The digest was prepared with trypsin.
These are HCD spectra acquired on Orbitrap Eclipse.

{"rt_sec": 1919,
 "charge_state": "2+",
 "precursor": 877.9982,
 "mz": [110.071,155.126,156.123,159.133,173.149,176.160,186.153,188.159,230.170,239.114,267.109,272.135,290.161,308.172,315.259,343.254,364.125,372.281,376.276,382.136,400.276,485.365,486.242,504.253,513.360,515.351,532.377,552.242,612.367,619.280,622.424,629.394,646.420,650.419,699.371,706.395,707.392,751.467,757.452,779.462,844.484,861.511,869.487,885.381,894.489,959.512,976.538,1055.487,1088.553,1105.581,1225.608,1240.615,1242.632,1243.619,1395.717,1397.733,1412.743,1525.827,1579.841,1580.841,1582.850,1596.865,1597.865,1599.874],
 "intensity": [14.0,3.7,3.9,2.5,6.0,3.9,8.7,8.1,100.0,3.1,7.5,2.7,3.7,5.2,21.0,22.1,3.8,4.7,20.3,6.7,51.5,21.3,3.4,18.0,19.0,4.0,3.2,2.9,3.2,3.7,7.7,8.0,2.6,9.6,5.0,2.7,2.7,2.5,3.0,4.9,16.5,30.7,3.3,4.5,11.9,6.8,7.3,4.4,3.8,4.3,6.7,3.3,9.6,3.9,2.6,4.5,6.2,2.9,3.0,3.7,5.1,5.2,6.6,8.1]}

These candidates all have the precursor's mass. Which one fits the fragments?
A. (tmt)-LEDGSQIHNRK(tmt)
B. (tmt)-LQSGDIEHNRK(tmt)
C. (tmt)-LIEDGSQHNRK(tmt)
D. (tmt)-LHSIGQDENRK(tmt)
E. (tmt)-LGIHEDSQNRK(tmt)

It is E, (tmt)-LGIHEDSQNRK(tmt).

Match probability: 99%
Peaks accounted for: H immonium at 110.07, intact tag at 230.17, internal HE-CO at 239.11, internal HE at 267.11, internal GIH at 308.17, a1 at 315.26, b1 at 343.25, internal HED-H2O at 364.13, a2 at 372.28, y1 at 376.28, internal HED at 382.14, b2 at 400.28, a3 at 485.37, internal SQNR at 486.24, b3 at 513.36, y2-NH3 at 515.35, y2 at 532.38, a4 at 622.42, y3-NH3 at 629.39, y3 at 646.42, b4 at 650.42, a5 at 751.47, y4-NH3 at 757.45, b5 at 779.46, y5-NH3 at 844.48, y5 at 861.51, prec-NH3^2 at 869.49, b6 at 894.49, y6-NH3 at 959.51, y6 at 976.54, y7-NH3 at 1088.55, y7 at 1105.58, y8-NH3 at 1225.61, y8 at 1242.63, y10-NH3 at 1395.72, y10 at 1412.74